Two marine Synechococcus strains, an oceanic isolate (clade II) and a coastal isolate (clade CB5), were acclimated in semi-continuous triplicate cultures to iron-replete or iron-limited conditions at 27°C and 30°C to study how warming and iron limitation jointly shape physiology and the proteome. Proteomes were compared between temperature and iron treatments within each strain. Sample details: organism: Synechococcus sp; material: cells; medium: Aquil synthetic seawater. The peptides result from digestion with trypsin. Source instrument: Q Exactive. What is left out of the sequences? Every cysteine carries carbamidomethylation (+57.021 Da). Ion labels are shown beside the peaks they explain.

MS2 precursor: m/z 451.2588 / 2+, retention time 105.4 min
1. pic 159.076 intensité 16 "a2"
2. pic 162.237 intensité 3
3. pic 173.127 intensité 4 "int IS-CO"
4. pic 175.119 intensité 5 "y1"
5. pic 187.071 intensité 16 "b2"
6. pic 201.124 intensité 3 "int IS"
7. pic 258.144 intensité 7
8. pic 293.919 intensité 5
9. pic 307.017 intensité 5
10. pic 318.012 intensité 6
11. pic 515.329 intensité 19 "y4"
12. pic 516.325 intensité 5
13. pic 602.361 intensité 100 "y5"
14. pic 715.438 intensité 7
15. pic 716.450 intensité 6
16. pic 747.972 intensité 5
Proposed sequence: GEISVQIR
Reliability: 99%
Mods: none | Elemental formula: C38H68N12O13 | Calculated monoisotopic mass: 900.5029 Da | Precursor error: +0.2 ppm | Share of listed intensity explained: 77% | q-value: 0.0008